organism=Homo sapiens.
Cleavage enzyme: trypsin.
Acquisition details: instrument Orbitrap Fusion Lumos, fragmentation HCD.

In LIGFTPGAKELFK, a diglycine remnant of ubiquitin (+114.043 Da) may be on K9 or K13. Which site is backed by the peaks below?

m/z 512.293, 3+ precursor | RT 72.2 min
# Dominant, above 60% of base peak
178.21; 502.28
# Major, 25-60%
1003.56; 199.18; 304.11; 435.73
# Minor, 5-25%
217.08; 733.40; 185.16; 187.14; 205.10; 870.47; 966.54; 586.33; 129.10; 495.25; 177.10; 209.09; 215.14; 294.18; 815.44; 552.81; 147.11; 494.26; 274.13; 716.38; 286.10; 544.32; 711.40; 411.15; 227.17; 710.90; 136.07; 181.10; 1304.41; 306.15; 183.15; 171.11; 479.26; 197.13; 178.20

y1 at 147.11 and y2 at 294.18 will fit K9 but will not fit K13. It is on K9, making the peptide LIGFTPGAK[+114.0429]ELFK.

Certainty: firm
Fragment matches: 129.10 y1-H2O, 147.11 y1, 199.18 a2, 227.17 b2, 294.18 y2, 306.15 int GFT, 502.28 y8²⁺, 552.81 y9²⁺, 711.40 y12²⁺, 1003.56 y8